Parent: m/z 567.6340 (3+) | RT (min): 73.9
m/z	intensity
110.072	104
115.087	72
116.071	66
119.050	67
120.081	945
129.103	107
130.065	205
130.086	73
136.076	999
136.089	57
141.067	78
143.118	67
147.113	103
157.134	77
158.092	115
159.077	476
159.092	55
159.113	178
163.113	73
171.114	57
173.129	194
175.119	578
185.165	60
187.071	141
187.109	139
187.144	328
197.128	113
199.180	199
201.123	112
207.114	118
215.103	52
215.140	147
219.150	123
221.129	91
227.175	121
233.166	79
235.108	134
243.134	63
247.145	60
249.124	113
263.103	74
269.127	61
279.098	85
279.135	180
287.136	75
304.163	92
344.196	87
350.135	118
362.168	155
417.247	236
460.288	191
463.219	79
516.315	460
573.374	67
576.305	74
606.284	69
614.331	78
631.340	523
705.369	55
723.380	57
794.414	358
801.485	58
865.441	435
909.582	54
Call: ITFVDFIAYDVIER (99%)
PTMs: none
Explained intensity: 65%
Source protein: Glutathione S-transferase (GSTM2, G1TNI4)
Protein positions: 153-166
Precursor neutral mass: 1699.880 Da
Stretches of unproven order: I1-T2, F3-D5
Fragment annotation: {"120.081": "Imm-F", "136.076": "Imm-Y", "158.092": "y_1-NH3", "175.119": "y_1", "187.109": "internal-VD-CO", "187.144": "a_2", "197.128": "b_2-H2O", "207.114": "internal-AY-CO", "215.103": "internal-VD", "215.140": "b_2", "219.150": "internal-FV-CO", "221.129": "internal-TF-CO", "235.108": "internal-AY", "243.134": "internal-IE", "247.145": "internal-FV", "249.124": "internal-TF", "263.103": "internal-DF", "279.098": "internal-YD", "287.136": "y_2-NH3", "304.163": "y_2", "344.196": "b_3-H2O", "350.135": "internal-AYD", "417.247": "y_3", "463.219": "internal-TFVD", "516.315": "y_4", "576.305": "b_5", "631.340": "y_5", "705.369": "b_6-H2O", "723.380": "b_6", "794.414": "y_6", "865.441": "y_7"}

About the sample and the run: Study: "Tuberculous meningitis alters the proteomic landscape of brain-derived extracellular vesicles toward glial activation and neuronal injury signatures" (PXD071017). The sample derives from Oryctolagus cuniculus. Brain tissue EVs isolated by differential centrifugation and size exclusion chromatography; SDS solubilization, trypsin/LysC digestion, C18 desalting; nanoLC-MS/MS on Orbitrap Exploris 240, 110 min gradient, label-free. Conditions of this sample: material: brain-derived extracellular vesicles. Proteins were digested with trypsin. MS/MS acquired on Orbitrap Exploris 240.